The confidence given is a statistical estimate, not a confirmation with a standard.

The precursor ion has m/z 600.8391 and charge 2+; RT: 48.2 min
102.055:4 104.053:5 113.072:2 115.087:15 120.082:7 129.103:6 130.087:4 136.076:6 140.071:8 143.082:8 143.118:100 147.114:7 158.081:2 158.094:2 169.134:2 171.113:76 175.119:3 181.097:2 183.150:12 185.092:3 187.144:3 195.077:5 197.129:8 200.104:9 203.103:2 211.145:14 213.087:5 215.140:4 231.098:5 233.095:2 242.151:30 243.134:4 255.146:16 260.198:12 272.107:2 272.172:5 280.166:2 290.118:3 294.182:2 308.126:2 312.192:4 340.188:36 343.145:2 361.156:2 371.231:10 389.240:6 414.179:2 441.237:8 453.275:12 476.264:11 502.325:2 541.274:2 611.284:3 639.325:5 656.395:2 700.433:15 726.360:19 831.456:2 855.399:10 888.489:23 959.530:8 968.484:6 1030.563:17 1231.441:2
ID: AVAAGMTPLELK
Confidence in the match: very strong
Runners-up: none
Cleavages seen: 8 of 11; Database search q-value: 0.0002; Precursor neutral mass: 1199.664 Da
Fragment matches: imm E 102.06; imm M 104.05; internal-AA-CO 115.09; y1-H2O 129.10; y1-NH3 130.09; internal-AA 143.08; a2 143.12; y1 147.11; b2 171.11; internal-PL-CO 183.15; internal-AAG 200.10; internal-PL 211.15; internal-LE-CO 215.14; internal-MT 233.10; b3 242.15; internal-LE 243.13; y2 260.20; internal-GMT-H2O 272.11; internal-GMT 290.12; internal-TPL-H2O 294.18; internal-TPL 312.19; internal-PLE 340.19; internal-AGMT 361.16; y3-H2O 371.23; y3 389.24; internal-TPLE 441.24; internal-PLEL 453.28; y4 502.33; y6 700.43; y8 888.49; y9 959.53; y10 1030.56
Probably co-isolated: ETLESYGFPR [z=2] - y1 175.12; b2 231.10; y2 272.17; y4 476.26; y5 639.33; y6 726.36; y7 855.40; y8 968.48

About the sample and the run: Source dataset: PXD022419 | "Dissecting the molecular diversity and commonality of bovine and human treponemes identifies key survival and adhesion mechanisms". Peptides were generated by digestion with trypsin. Acquisition was done on Q Exactive.